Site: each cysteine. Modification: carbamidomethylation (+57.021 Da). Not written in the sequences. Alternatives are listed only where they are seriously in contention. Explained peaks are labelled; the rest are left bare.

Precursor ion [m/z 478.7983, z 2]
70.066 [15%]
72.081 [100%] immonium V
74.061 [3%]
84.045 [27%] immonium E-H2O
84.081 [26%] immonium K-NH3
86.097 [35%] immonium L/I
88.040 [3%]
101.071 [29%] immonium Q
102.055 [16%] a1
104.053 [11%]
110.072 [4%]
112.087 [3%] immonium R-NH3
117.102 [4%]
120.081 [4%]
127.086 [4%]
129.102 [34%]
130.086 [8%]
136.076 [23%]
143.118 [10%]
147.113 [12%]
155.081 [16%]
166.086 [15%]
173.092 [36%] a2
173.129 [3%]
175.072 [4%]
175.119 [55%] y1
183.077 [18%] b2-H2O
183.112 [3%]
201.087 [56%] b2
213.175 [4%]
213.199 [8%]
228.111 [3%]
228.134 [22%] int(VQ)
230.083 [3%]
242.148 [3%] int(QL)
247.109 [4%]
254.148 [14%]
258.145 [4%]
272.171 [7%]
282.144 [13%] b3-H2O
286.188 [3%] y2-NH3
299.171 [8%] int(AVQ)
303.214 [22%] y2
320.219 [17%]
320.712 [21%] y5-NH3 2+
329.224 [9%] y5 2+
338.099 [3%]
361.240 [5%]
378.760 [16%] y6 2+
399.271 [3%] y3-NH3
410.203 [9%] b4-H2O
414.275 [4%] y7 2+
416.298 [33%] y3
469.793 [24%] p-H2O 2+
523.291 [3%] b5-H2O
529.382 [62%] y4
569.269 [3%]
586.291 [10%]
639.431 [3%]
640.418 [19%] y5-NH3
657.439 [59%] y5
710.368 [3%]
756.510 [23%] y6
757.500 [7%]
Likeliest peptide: EAVQLLKR - high
Mods: none
Elemental formula: C42H77N13O12
Calculated mass: 955.5815 Da
Mass error: +0.6 ppm
Intensity explained: 74%
Backbone bonds with an ion: 7 of 7
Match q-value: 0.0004
From protein: Large ribosomal subunit protein uL4 C-terminal domain-containing protein (DPMN_106586, A0A9D4QJX5)
Location: 164-171
Organism: Dreissena polymorpha
Precursor neutral mass: 955.582 Da

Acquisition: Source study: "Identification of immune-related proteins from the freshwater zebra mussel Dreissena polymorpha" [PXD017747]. The sample originates from Dreissena polymorpha. Enzymatic digestion was performed using trypsin. The instrument used was Q Exactive HF.